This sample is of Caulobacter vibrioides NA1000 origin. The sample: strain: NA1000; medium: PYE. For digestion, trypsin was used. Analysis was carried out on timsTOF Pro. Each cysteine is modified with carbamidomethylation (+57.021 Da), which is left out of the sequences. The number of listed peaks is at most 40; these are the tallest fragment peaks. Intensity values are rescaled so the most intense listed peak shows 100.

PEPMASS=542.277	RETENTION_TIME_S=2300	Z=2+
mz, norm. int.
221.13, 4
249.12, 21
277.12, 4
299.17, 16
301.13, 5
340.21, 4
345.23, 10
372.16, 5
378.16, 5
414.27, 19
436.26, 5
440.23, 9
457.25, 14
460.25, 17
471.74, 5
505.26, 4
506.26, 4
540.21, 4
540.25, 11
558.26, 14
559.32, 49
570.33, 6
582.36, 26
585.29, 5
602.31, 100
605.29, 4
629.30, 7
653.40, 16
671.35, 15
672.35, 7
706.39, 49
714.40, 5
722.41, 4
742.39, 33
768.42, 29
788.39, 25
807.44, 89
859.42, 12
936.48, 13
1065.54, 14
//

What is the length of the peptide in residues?
9 residues.

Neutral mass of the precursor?
In daltons, 1082.539, from (m/z − 1.00728) × 2.

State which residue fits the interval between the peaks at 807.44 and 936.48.
Subtraction gives 129.04, which matches the residue mass of glutamate (E) (129.04).

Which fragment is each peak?
345.23 -> y(3); 460.25 -> y(4); 559.32 -> y(5); 706.39 -> y(6); 807.44 -> y(7); 936.48 -> y(8); 277.12 -> b(2); 249.12 -> a(2)

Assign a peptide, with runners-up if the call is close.
FETFVDGLR
Estimated confidence: 99%
Probably mixed in: GHYSLLAIDAPAPAVK [z=3] - 414.27 -> y(4); 558.26 -> b(5); 582.36 -> y(6); 653.40 -> y(7); 671.35 -> b(6); 742.39 -> b(7)